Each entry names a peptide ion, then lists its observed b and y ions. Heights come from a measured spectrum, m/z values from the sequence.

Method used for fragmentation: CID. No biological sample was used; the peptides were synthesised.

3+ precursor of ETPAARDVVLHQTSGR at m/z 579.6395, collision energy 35
picco 319.172 int. 3 y3
picco 343.172 int. 17 y6^2+
picco 399.714 int. 10 y7^2+
picco 420.220 int. 19 y4
picco 449.249 int. 5 y8^2+
picco 470.225 int. 5 b5
picco 498.783 int. 24 y9^2+
picco 526.790 int. 7 b10^2+
picco 548.279 int. 33 y5
picco 556.296 int. 5 y10^2+
picco 595.320 int. 14 b11^2+
picco 634.347 int. 5 y11^2+
picco 659.349 int. 14 b12^2+
picco 669.865 int. 3 y12^2+
picco 685.338 int. 21 y6
picco 705.384 int. 7 y13^2+
picco 709.873 int. 2 b13^2+
picco 741.353 int. 10 b7
picco 753.389 int. 2 b14^2+
picco 753.910 int. 100 y14^2+
picco 798.422 int. 9 y7
picco 840.421 int. 5 b8
picco 897.490 int. 3 y8
picco 939.489 int. 21 b9
picco 1052.573 int. 12 b10

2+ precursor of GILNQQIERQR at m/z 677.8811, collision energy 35
picco 284.197 int. 11 b3
picco 303.178 int. 60 y2
picco 351.206 int. 5 y5^2+
picco 398.240 int. 10 b4
picco 415.236 int. 7 y6^2+
picco 459.279 int. 100 y3
picco 479.265 int. 17 y7^2+
picco 526.298 int. 13 b5
picco 536.286 int. 23 y8^2+
picco 588.321 int. 12 y4
picco 590.825 int. 6 b10^2+
picco 592.828 int. 33 y9^2+
picco 649.370 int. 18 y10^2+
picco 654.357 int. 15 b6
picco 701.405 int. 9 y5
picco 767.441 int. 9 b7
picco 829.464 int. 8 y6
picco 896.484 int. 16 b8
picco 957.522 int. 4 y7
picco 1052.585 int. 41 b9
picco 1071.565 int. 6 y8
picco 1180.643 int. 59 b10
picco 1184.649 int. 1 y9

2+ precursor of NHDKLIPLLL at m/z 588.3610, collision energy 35
picco 245.186 int. 10 y2
picco 252.109 int. 6 b2
picco 358.270 int. 1 y3
picco 367.136 int. 2 b3
picco 409.730 int. 6 b7^2+
picco 455.323 int. 67 y4
picco 466.272 int. 44 b8^2+
picco 495.231 int. 2 b4
picco 522.814 int. 100 b9^2+
picco 531.340 int. 15 y9^2+
picco 568.407 int. 4 y5
picco 608.315 int. 3 b5
picco 721.399 int. 68 b6
picco 809.586 int. 2 y7
picco 818.452 int. 3 b7
picco 924.613 int. 13 y8
picco 931.536 int. 16 b8
picco 1044.620 int. 3 b9

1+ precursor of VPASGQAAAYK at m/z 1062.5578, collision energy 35
picco 355.198 int. 1 b4
picco 381.213 int. 4 y3
picco 452.250 int. 12 y4
picco 523.287 int. 37 y5
picco 540.278 int. 33 b6
picco 611.315 int. 29 b7
picco 651.346 int. 6 y6
picco 682.352 int. 48 b8
picco 708.367 int. 29 y7
picco 753.389 int. 82 b9
picco 795.400 int. 52 y8
picco 866.437 int. 64 y9
picco 916.452 int. 100 b10
picco 963.489 int. 14 y10

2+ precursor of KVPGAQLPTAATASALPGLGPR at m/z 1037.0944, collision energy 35
picco 596.352 int. 14 y6
picco 694.425 int. 6 b7
picco 709.436 int. 4 y7
picco 780.473 int. 3 y8
picco 867.505 int. 6 y9
picco 892.525 int. 1 b9
picco 923.513 int. 100 y20^2+
picco 938.542 int. 5 y10
picco 963.562 int. 3 b10
picco 973.047 int. 11 y21^2+
picco 1039.589 int. 2 y11
picco 1110.627 int. 7 y12
picco 1181.664 int. 2 y13
picco 1206.684 int. 2 b13
picco 1282.711 int. 2 y14
picco 1364.753 int. 1 b15
picco 1379.764 int. 48 y15
picco 1477.837 int. 4 b16
picco 1492.848 int. 5 y16
picco 1620.907 int. 2 y17

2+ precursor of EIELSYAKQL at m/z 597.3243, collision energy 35
picco 243.134 int. 37 b2
picco 260.160 int. 32 y2
picco 311.682 int. 3 y5^2+
picco 355.198 int. 5 y6^2+
picco 372.177 int. 19 b3
picco 388.255 int. 45 y3
picco 411.740 int. 1 y7^2+
picco 459.293 int. 63 y4
picco 467.748 int. 64 b8^2+
picco 476.261 int. 13 y8^2+
picco 485.261 int. 15 b4
picco 531.777 int. 100 b9^2+
picco 532.803 int. 27 y9^2+
picco 572.293 int. 19 b5
picco 622.356 int. 61 y5
picco 709.388 int. 84 y6
picco 735.356 int. 9 b6
picco 806.393 int. 38 b7
picco 822.472 int. 38 y7
picco 934.488 int. 59 b8
picco 951.515 int. 38 y8
picco 1062.547 int. 37 b9
picco 1064.599 int. 2 y9

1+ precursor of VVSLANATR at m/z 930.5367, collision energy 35
picco 276.167 int. 4 y2
picco 286.176 int. 5 b3
picco 347.204 int. 23 y3
picco 399.260 int. 17 b4
picco 461.247 int. 35 y4
picco 470.297 int. 16 b5
picco 532.284 int. 53 y5
picco 584.340 int. 36 b6
picco 645.368 int. 63 y6
picco 655.377 int. 100 b7
picco 732.400 int. 75 y7
picco 756.425 int. 30 b8
picco 831.468 int. 14 y8

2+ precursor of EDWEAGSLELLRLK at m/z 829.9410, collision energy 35
picco 260.197 int. 2 y2
picco 416.298 int. 10 y3
picco 431.156 int. 3 b3
picco 514.827 int. 3 y9^2+
picco 529.382 int. 10 y4
picco 550.345 int. 7 y10^2+
picco 560.199 int. 3 b4
picco 614.867 int. 5 y11^2+
picco 631.236 int. 4 b5
picco 642.466 int. 19 y5
picco 688.257 int. 2 b6
picco 700.346 int. 4 b12^2+
picco 707.906 int. 100 y12^2+
picco 756.888 int. 6 b13^2+
picco 765.420 int. 13 y13^2+
picco 771.509 int. 18 y6
picco 775.289 int. 3 b7
picco 884.593 int. 13 y7
picco 888.373 int. 3 b8
picco 971.625 int. 15 y8
picco 1017.416 int. 4 b9
picco 1028.646 int. 37 y9
picco 1099.683 int. 34 y10
picco 1130.500 int. 3 b10
picco 1228.726 int. 9 y11
picco 1243.584 int. 2 b11
picco 1399.685 int. 7 b12
picco 1512.769 int. 6 b13

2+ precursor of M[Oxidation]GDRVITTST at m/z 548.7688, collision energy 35
picco 207.098 int. 15 y2
picco 308.145 int. 12 y3
picco 344.676 int. 3 b6^2+
picco 409.193 int. 38 y4
picco 445.724 int. 15 b8^2+
picco 475.251 int. 18 y9^2+
picco 476.192 int. 12 b4
picco 489.240 int. 100 b9^2+
picco 522.277 int. 21 y5
picco 575.261 int. 6 b5
picco 621.345 int. 3 y6
picco 688.345 int. 65 b6
picco 789.392 int. 32 b7
picco 890.440 int. 38 b8
picco 892.473 int. 6 y8
picco 977.472 int. 6 b9

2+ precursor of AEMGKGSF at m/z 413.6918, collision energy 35
picco 166.086 int. 4 y1
picco 201.087 int. 46 b2
picco 310.140 int. 1 y3
picco 313.652 int. 6 y6^2+
picco 332.127 int. 6 b3
picco 378.173 int. 4 y7^2+
picco 389.149 int. 2 b4
picco 438.235 int. 1 y4
picco 495.256 int. 28 y5
picco 517.244 int. 3 b5
picco 626.297 int. 100 y6
picco 661.297 int. 5 b7

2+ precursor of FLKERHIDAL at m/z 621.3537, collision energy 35
picco 203.139 int. 1 y2
picco 261.160 int. 4 b2
picco 318.166 int. 2 y3
picco 389.255 int. 4 b3
picco 406.232 int. 3 b6^2+
picco 431.250 int. 2 y4
picco 462.774 int. 32 b7^2+
picco 491.277 int. 44 y8^2+
picco 518.297 int. 8 b4
picco 520.288 int. 100 b8^2+
picco 547.819 int. 9 y9^2+
picco 555.806 int. 78 b9^2+
picco 568.309 int. 6 y5
picco 674.398 int. 8 b5
picco 724.410 int. 14 y6
picco 811.457 int. 10 b6
picco 853.453 int. 20 y7
picco 924.541 int. 11 b7
picco 981.548 int. 15 y8
picco 1039.568 int. 1 b8

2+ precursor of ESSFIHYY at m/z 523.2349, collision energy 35
picco 182.081 int. 16 y1
picco 217.082 int. 2 b2
picco 345.145 int. 21 y2
picco 371.682 int. 8 y5^2+
picco 415.198 int. 45 y6^2+
picco 432.698 int. 69 b7^2+
picco 451.182 int. 2 b4
picco 458.714 int. 1 y7^2+
picco 482.203 int. 100 y3
picco 564.266 int. 2 b5
picco 595.287 int. 93 y4
picco 701.325 int. 2 b6
picco 742.356 int. 15 y5
picco 829.388 int. 9 y6
picco 864.389 int. 13 b7